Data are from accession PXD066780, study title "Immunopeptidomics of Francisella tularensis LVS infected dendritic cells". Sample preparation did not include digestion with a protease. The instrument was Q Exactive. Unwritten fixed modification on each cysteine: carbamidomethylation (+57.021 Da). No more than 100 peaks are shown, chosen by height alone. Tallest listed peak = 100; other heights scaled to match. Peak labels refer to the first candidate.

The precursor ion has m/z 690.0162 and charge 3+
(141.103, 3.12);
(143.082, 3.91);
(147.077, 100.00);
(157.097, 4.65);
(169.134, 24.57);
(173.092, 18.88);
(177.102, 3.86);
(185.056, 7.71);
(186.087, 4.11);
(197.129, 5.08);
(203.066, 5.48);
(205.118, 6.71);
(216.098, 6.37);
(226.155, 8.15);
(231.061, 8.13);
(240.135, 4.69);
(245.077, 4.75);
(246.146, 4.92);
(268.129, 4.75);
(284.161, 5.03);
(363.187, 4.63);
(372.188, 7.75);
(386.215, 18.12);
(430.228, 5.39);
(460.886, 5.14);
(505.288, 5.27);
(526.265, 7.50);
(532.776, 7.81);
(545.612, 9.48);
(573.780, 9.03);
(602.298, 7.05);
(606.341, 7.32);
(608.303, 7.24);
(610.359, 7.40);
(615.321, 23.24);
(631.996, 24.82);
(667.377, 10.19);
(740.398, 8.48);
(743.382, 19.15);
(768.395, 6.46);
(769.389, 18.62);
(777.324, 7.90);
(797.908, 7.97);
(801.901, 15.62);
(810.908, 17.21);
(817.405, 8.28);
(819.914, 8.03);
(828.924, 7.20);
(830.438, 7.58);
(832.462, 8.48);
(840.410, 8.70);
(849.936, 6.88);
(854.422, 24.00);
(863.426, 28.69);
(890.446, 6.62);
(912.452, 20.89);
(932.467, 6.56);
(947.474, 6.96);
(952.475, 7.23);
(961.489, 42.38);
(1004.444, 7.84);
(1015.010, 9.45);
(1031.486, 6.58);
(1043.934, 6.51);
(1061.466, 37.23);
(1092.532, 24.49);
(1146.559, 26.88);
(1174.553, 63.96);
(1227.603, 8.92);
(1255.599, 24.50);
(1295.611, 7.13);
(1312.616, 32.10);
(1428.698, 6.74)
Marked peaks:
m/z 147.077: y1
m/z 246.146: y2
m/z 430.228: y4
m/z 231.061: b2
m/z 372.188: b6^2+
m/z 1092.532: b9
m/z 1255.599: b10
m/z 1312.616: b11
m/z 769.389: b13^2+
m/z 819.914: b14^2+
m/z 863.426: b15^2+
m/z 961.489: b17^2+
m/z 363.187: b6-18^2+
m/z 912.452: b8-17
m/z 810.908: b14-18^2+
m/z 854.422: b15-18^2+
m/z 952.475: b17-18^2+
m/z 203.066: a2
m/z 1227.603: a10
m/z 169.134: internal PV-28
m/z 197.129: internal PV
m/z 226.155: internal PK
m/z 245.077: internal DE
m/z 284.161: internal SPV
m/z 610.359: internal PKTSPV
First choice: DDEKVRVSYYGPKTSPVQ
Confidence: confident, 99%
Chemical formula: C91H142N24O31; Precursor mass error: -0.2 ppm; Explained intensity: 46%; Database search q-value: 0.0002; Taxon: Mus musculus